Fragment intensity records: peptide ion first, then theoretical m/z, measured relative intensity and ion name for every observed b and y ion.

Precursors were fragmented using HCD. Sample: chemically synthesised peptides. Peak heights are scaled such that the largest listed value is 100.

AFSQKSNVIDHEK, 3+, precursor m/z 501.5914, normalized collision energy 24
m/z: 642.8307 intensity: 100 label: y11++
m/z: 219.1128 intensity: 12 label: b2
m/z: 716.3650 intensity: 12 label: y12++
m/z: 641.3253 intensity: 11 label: y5
m/z: 528.2413 intensity: 7 label: y4
m/z: 535.2855 intensity: 5 label: y9++
m/z: 763.3734 intensity: 5 label: b7
m/z: 599.3148 intensity: 4 label: y10++
m/z: 941.4687 intensity: 4 label: y8
m/z: 147.1128 intensity: 3 label: y1
m/z: 413.2143 intensity: 3 label: y3
m/z: 740.3937 intensity: 3 label: y6
m/z: 862.4418 intensity: 3 label: b8
m/z: 321.1663 intensity: 2 label: y5++
m/z: 276.1554 intensity: 1 label: y2
m/z: 431.7245 intensity: 1 label: b8++
m/z: 1069.5636 intensity: 1 label: y9
m/z: 1090.5527 intensity: 1 label: b10

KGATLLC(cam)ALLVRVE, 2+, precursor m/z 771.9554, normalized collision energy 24
m/z: 698.4289 intensity: 100 label: b13++
m/z: 959.5342 intensity: 69 label: y8
m/z: 648.8947 intensity: 66 label: b12++
m/z: 1072.6183 intensity: 53 label: y9
m/z: 403.2299 intensity: 52 label: y3
m/z: 584.3766 intensity: 50 label: b6
m/z: 471.2926 intensity: 34 label: b5
m/z: 615.3824 intensity: 34 label: y5
m/z: 928.5284 intensity: 30 label: b9
m/z: 799.5036 intensity: 29 label: y7
m/z: 1140.6809 intensity: 29 label: b11
m/z: 502.2984 intensity: 27 label: y4
m/z: 148.0604 intensity: 25 label: y1
m/z: 728.4665 intensity: 20 label: y6
m/z: 1414.8086 intensity: 18 label: y13
m/z: 358.2085 intensity: 15 label: b4
m/z: 744.4073 intensity: 15 label: b7
m/z: 257.1608 intensity: 14 label: b3
m/z: 1041.6125 intensity: 14 label: b10
m/z: 1185.7024 intensity: 14 label: y10
m/z: 815.4444 intensity: 12 label: b8
m/z: 247.1288 intensity: 9 label: y2
m/z: 1286.7501 intensity: 9 label: y11
m/z: 186.1237 intensity: 7 label: b2

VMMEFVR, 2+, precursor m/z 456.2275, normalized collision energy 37
m/z: 681.3389 intensity: 100 label: y5
m/z: 175.1190 intensity: 52 label: y1
m/z: 812.3793 intensity: 38 label: y6
m/z: 550.2984 intensity: 34 label: y4
m/z: 421.2558 intensity: 30 label: y3
m/z: 231.1162 intensity: 14 label: b2
m/z: 274.1874 intensity: 6 label: y2

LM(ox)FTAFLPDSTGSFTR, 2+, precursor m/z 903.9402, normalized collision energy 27
m/z: 967.4479 intensity: 100 label: y9
m/z: 1227.6005 intensity: 27 label: y11
m/z: 1080.5320 intensity: 26 label: y10
m/z: 261.1267 intensity: 23 label: b2
m/z: 1298.6376 intensity: 13 label: y12
m/z: 1546.7537 intensity: 13 label: y14
m/z: 727.3484 intensity: 10 label: b6
m/z: 755.3682 intensity: 10 label: y7
m/z: 1399.6852 intensity: 9 label: y13
m/z: 408.1952 intensity: 8 label: b3
m/z: 840.4324 intensity: 8 label: b7
m/z: 580.2800 intensity: 7 label: b5
m/z: 509.2428 intensity: 5 label: b4
m/z: 567.2885 intensity: 3 label: y5
m/z: 175.1190 intensity: 2 label: y1
m/z: 668.3362 intensity: 2 label: y6
m/z: 870.3952 intensity: 2 label: y8
m/z: 423.2350 intensity: 1 label: y3
m/z: 700.3463 intensity: 1 label: y13++

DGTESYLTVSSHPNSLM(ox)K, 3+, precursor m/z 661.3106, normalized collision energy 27
m/z: 790.3929 intensity: 100 label: y14++
m/z: 665.3452 intensity: 58 label: y12++
m/z: 854.9142 intensity: 54 label: y15++
m/z: 746.8768 intensity: 53 label: y13++
m/z: 608.8032 intensity: 44 label: y11++
m/z: 705.3600 intensity: 27 label: y6
m/z: 274.1034 intensity: 19 label: b3
m/z: 1016.4830 intensity: 18 label: y9
m/z: 558.2793 intensity: 17 label: y10++
m/z: 508.7451 intensity: 13 label: y9++
m/z: 173.0557 intensity: 7 label: b2
m/z: 905.4380 intensity: 7 label: y16++
m/z: 147.1128 intensity: 6 label: y1
m/z: 842.4189 intensity: 6 label: y7
m/z: 1216.5990 intensity: 6 label: y11
m/z: 294.1482 intensity: 5 label: y2
m/z: 465.2291 intensity: 5 label: y8++
m/z: 1115.5514 intensity: 5 label: y10
m/z: 403.1460 intensity: 4 label: b4
m/z: 929.4509 intensity: 4 label: y8
m/z: 421.7131 intensity: 2 label: y7++
m/z: 608.3073 intensity: 2 label: y5
m/z: 490.1780 intensity: 1 label: b5